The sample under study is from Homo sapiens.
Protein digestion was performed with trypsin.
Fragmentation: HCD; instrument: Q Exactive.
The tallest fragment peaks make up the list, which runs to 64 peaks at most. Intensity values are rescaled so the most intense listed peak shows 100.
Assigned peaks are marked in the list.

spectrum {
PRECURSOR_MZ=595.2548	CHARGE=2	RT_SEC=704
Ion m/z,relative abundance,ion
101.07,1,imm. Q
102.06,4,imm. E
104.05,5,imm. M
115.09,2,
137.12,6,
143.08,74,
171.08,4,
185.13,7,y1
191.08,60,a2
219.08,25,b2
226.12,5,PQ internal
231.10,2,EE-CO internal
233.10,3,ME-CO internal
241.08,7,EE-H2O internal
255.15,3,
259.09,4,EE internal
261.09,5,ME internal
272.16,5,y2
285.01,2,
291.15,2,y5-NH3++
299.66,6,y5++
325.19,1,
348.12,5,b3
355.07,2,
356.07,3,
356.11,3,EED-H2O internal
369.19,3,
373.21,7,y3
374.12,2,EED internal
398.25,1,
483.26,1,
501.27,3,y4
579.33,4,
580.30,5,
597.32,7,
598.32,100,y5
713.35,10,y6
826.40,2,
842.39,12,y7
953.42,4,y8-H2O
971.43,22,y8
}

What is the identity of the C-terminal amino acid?
The residue is arginine (R).

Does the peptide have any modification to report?
Yes. Modification list: a heavy SILAC label on R10.

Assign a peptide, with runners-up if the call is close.
SMEEDPQTSR(+10.01)
Conf.: very high

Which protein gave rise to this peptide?
DNA-dependent protein kinase catalytic subunit (PRKDC, P78527), residues 237 to 246.

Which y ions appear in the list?
y1, y2, y3, y4, y5, y6, y7 and y8.